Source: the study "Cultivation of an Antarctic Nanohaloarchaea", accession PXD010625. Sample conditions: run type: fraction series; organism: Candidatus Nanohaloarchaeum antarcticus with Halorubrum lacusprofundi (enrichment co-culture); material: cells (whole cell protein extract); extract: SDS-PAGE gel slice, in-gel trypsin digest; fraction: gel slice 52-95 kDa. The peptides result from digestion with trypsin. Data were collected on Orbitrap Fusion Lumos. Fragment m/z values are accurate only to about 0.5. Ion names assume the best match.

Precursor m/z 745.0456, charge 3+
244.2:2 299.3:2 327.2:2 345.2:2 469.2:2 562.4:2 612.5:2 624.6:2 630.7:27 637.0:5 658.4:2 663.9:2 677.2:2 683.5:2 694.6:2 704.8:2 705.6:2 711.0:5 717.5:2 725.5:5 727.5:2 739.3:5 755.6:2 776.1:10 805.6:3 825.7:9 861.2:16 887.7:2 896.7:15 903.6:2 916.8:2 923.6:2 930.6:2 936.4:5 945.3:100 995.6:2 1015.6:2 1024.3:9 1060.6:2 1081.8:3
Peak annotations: b4-H2O at 327.2 | y17^3 at 630.7 | y11^2 at 637.0 | p-H2O^3 at 739.3 | y13^2 at 776.1 | y14^2 at 825.7 | y15^2 at 861.2 | y16^2 at 896.7 | y17^2 at 945.3 | y19^2 at 1024.3 | y20^2 at 1081.8
What it could be:
  ADGTPAAVYDRGD[+57.0215]LGKEAITR [55%]
  ADGTPAAVYD[+57.0215]RGDLGKEAITR [5%]
  ADGTPAAVYDRGDLGKE[+57.0215]AITR [5%]
Same sequence; the site is what is uncertain.